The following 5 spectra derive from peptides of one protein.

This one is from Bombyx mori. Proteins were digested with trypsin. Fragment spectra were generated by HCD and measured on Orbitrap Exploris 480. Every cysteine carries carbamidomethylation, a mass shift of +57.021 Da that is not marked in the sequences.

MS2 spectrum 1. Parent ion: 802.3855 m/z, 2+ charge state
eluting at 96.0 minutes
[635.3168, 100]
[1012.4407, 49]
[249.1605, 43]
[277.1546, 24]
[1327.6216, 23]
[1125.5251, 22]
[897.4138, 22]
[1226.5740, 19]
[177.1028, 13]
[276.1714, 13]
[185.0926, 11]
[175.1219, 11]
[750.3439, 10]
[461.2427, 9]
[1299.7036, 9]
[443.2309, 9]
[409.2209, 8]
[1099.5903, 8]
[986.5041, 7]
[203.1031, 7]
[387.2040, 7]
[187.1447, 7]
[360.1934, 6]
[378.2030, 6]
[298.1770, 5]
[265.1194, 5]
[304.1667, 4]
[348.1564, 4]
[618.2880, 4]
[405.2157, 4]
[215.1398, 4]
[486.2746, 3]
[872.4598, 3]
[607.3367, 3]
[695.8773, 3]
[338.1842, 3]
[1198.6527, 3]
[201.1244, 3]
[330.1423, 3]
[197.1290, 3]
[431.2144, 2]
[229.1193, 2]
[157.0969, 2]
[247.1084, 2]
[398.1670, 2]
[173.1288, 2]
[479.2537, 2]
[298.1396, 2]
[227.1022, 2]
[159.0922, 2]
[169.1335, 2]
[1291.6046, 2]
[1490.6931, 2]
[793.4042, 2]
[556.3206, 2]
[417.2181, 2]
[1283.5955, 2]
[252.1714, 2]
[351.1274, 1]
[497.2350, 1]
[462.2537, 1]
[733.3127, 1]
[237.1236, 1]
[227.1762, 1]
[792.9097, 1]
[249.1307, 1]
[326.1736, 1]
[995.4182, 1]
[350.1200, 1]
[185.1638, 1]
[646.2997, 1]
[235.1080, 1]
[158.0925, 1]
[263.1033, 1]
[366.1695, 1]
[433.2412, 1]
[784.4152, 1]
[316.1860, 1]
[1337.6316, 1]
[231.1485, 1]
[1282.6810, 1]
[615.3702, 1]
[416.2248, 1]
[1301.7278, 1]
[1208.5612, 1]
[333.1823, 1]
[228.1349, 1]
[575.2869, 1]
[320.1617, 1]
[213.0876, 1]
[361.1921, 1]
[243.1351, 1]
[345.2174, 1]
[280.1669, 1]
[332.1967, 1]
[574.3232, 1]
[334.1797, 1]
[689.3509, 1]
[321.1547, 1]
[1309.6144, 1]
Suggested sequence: LYTTIDFDPEAYR, 99%
Ion assignments:
175.1219,y1
338.1842,y2
409.2209,y3
635.3168,y5
750.3439,y6
897.4138,y7
1012.4407,y8
1125.5251,y9
1226.5740,y10
1327.6216,y11
1490.6931,y12
277.1546,b2
378.2030,b3
479.2537,b4
158.0925,y1-17
321.1547,y2-17
618.2880,y5-17
733.3127,y6-17
995.4182,y8-17
1208.5612,y10-18
1309.6144,y11-18
360.1934,b3-18
461.2427,b4-18
574.3232,b5-18
689.3509,b6-18
249.1605,a2
185.0926,DP-28 internal
187.1447,TI-28 internal
197.1290,TI-18 internal
201.1244,ID-28 internal
203.1031,TT internal
213.0876,DP internal
215.1398,TI internal
227.1022,PE internal
229.1193,ID internal
235.1080,AY internal
237.1236,YT-28 internal
247.1084,YT-18 internal
263.1033,DF internal
265.1194,YT internal
298.1396,PEA internal
298.1770,TTI-18 internal
316.1860,TTI internal
348.1564,YTT-18 internal
366.1695,YTT internal
431.2144,TTID internal

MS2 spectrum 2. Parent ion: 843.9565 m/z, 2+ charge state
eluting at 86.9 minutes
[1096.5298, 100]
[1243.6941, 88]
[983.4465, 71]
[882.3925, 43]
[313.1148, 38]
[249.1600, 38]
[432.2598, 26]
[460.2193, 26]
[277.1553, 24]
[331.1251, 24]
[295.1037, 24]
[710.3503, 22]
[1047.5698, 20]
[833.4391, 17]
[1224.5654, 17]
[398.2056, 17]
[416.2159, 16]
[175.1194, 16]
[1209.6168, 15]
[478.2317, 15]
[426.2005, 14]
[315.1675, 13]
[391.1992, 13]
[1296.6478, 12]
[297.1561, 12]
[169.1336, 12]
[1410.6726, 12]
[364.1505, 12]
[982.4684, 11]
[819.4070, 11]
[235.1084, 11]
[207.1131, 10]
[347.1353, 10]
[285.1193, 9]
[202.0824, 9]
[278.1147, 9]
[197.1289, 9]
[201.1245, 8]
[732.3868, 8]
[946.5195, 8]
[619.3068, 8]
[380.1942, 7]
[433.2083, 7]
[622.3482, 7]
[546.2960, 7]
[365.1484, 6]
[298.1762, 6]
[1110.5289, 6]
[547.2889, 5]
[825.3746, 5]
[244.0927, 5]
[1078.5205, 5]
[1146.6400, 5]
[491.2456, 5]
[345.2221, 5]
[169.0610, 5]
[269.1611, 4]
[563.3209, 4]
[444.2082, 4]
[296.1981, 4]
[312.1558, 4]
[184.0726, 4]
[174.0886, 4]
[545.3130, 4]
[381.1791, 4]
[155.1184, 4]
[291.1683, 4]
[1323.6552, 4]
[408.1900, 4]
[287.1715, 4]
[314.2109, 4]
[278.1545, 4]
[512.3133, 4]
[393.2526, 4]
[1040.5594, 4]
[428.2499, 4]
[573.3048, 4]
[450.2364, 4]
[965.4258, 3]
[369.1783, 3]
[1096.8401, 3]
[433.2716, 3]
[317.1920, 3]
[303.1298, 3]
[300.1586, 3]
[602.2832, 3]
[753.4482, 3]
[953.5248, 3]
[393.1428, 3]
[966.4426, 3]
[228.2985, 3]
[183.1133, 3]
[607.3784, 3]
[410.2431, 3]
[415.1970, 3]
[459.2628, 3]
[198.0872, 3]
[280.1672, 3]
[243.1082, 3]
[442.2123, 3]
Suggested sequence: EGGSIPVTITLQEASGK, 90%
Ion assignments:
291.1683,y3
491.2456,y5
619.3068,y6
732.3868,y7
833.4391,y8
946.5195,y9
1047.5698,y10
1146.6400,y11
1243.6941,y12
622.3482,y12^2
244.0927,b3
331.1251,b4
444.2082,b5
602.2832,y6-17
169.0610,b2-18
313.1148,b4-18
426.2005,b5-18
303.1298,a4
416.2159,a5
184.0726,GGS-18 internal
202.0824,GGS internal
280.1672,SIP-18 internal
298.1762,SIP internal
315.1675,GGSI internal
Likely co-fragmented peptide: LYNSILTGDYDSAVR (2+), giving y1 175.1194, b2 277.1553, y3 345.2221, b3 391.1992, y4 432.2598, b4 478.2317, y6 710.3503, y7 825.3746, y8 882.3925, y9 983.4465, y10 1096.5298, y11 1209.6168, y12 1296.6478

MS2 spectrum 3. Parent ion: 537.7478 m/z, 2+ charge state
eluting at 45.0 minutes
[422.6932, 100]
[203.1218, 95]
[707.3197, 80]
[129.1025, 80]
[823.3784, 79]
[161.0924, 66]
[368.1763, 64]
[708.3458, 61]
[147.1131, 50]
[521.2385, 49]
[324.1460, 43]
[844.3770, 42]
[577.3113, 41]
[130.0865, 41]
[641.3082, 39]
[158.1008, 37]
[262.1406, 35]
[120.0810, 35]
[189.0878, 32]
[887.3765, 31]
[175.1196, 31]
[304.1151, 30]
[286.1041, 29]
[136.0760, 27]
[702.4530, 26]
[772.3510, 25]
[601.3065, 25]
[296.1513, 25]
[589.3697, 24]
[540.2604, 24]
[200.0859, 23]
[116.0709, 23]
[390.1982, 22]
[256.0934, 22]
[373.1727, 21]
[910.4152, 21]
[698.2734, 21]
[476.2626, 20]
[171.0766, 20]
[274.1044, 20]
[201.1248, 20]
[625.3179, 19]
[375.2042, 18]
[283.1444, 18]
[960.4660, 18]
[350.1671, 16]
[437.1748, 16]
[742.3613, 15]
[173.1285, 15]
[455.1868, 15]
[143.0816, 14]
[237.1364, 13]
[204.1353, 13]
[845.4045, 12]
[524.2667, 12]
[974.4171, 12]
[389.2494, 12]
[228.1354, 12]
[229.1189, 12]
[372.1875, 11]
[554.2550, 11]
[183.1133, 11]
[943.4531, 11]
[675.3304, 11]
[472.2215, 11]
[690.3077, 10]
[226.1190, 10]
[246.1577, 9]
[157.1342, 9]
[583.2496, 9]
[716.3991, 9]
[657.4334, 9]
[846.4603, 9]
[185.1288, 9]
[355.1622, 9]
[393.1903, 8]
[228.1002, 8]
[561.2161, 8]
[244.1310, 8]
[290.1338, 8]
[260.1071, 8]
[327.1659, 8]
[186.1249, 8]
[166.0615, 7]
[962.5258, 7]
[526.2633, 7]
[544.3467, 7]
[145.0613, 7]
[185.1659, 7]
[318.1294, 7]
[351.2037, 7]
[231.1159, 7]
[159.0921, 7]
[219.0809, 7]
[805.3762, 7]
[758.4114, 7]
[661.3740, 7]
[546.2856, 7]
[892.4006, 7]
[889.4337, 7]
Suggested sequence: MVHWMQDK, 99%
Ion assignments:
147.1131,y1
262.1406,y2
390.1982,y3
521.2385,y4
707.3197,y5
844.3770,y6
422.6932,y6^2
943.4531,y7
472.2215,y7^2
231.1159,b2
368.1763,b3
554.2550,b4
129.1025,y1-18
130.0865,y1-17
244.1310,y2-18
372.1875,y3-18
373.1727,y3-17
350.1671,b3-18
203.1218,a2
526.2633,a4
455.1868,HWM internal
561.2161,WMQD internal
583.2496,HWMQ internal
159.0921,W immonium
Likely co-fragmented peptide: TSDMTFM(+15.99)AR (2+), giving y1 175.1196, b2 189.0878, y2 246.1577, b3 304.1151, y3 393.1903, y4 540.2604, y5 641.3082, y6 772.3510, y7 887.3765

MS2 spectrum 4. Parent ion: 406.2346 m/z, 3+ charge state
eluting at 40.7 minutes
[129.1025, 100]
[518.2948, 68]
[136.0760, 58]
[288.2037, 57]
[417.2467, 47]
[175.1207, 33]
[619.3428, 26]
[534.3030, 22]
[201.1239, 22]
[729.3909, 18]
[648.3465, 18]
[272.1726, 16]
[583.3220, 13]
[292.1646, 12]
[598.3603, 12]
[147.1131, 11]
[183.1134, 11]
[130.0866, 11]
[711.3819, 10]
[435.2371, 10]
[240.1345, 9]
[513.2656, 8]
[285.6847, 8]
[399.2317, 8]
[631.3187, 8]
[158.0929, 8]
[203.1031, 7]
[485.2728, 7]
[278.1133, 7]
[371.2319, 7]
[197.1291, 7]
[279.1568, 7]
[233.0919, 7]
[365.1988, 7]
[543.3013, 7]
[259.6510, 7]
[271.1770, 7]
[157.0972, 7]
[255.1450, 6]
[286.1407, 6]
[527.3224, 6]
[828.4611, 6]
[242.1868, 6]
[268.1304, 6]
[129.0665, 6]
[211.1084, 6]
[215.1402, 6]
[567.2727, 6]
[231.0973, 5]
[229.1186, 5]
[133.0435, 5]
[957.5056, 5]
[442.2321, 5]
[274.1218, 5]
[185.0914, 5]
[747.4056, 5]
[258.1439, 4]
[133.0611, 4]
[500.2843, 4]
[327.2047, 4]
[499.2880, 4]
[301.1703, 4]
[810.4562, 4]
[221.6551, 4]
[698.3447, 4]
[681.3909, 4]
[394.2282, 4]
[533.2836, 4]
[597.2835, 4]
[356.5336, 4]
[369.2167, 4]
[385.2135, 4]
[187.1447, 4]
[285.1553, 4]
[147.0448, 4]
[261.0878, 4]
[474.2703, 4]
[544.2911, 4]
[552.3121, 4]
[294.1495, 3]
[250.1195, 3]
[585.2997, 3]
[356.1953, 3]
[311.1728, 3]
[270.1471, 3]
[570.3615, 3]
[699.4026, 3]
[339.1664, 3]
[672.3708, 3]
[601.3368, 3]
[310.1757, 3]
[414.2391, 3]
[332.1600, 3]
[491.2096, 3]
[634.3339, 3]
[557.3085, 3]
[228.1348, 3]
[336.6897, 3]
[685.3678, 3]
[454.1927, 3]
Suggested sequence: LKEVGATTELR, 99%
Ion assignments:
175.1207,y1
288.2037,y2
417.2467,y3
518.2948,y4
259.6510,y4^2
619.3428,y5
310.1757,y5^2
747.4056,y7
552.3121,y10^2
242.1868,b2
371.2319,b3
527.3224,b5
598.3603,b6
699.4026,b7
158.0929,y1-17
271.1770,y2-17
399.2317,y3-18
500.2843,y4-18
601.3368,y5-18
301.1703,y5-18^2
672.3708,y6-18
336.6897,y6-18^2
729.3909,y7-18
365.1988,y7-18^2
828.4611,y8-18
957.5056,y9-18
543.3013,y10-18^2
681.3909,b7-18
570.3615,a6
228.1348,VGA internal
268.1304,EVG-18 internal
286.1407,EVG internal
414.2391,KEVG internal

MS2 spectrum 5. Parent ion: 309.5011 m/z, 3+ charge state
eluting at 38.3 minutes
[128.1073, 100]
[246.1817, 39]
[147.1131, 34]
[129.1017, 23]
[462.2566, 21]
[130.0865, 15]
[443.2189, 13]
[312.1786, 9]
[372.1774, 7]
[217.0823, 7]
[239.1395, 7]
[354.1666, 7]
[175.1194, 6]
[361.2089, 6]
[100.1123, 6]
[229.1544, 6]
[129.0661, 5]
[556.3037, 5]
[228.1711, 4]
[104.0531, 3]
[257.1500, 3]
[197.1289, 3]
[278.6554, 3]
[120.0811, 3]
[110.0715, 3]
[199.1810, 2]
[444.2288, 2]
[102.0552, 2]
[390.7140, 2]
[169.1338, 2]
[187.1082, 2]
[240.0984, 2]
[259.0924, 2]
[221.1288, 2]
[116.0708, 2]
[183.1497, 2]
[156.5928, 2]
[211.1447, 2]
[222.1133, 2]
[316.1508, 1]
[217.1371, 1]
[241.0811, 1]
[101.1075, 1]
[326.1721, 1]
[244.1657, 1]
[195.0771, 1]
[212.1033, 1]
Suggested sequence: EQLLMHR, 98%
Ion assignments:
175.1194,y1
312.1786,y2
156.5928,y2^2
443.2189,y3
222.1133,y3^2
556.3037,y4
278.6554,y4^2
390.7140,y6-17^2
240.0984,b2-18
241.0811,b2-17
354.1666,b3-17
102.0552,a1
104.0531,M immonium
110.0715,H immonium

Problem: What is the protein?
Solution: Peptidase M20 dimerisation domain-containing protein (A0A8R2APB7).

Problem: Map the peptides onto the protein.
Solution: MVHWMQDK (94-101), LKEVGATTELR (102-112), LYTTIDFDPEAYR (327-339), EQLLMHR (354-360), EGGSIPVTITLQEASGK (465-481).

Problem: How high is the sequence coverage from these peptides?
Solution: Out of 526 residues, 56; that is 11%.